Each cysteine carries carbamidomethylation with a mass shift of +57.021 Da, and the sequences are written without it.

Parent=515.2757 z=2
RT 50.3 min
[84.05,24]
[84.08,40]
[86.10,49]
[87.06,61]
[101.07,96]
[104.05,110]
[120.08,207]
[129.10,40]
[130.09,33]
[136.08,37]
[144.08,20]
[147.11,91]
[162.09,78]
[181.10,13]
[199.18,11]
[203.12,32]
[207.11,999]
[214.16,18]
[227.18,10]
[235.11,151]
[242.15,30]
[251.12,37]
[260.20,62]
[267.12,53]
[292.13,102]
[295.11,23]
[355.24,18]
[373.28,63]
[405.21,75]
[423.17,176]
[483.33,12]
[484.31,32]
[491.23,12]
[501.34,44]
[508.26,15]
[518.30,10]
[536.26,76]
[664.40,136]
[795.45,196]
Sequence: SFMYQLLK 99%
Modified residues: none | Calculated monoisotopic mass: 1028.5365 Da | Precursor error: +0.3 ppm | Cleavages seen: 6 of 7 | Measured neutral mass: 1028.537 Da
Assigned peaks: 84.05 [imm Q-NH3]; 84.08 [imm K-NH3]; 86.10 [imm L/I]; 101.07 [imm Q]; 104.05 [imm M]; 120.08 [imm F]; 129.10 [y1-H2O]; 130.09 [y1-NH3]; 136.08 [imm Y]; 147.11 [y1]; 199.18 [int. LL-CO]; 207.11 [a2]; 214.16 [int. QL-CO]; 227.18 [int. LL]; 235.11 [b2]; 242.15 [int. QL]; 260.20 [y2]; 267.12 [int. MY-CO]; 292.13 [int. YQ]; 295.11 [int. MY]; 355.24 [int. QLL]; 373.28 [y3]; 405.21 [int. YQL]; 423.17 [int. MYQ]; 483.33 [y4-H2O]; 484.31 [y4-NH3]; 501.34 [y4]; 536.26 [int. MYQL]; 664.40 [y5]; 795.45 [y6]

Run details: Sample from Fusarium graminearum. Sample details: extract: stress granule-enriched fraction. Enzymatic digestion was performed using trypsin. For these measurements the instrument was Q Exactive.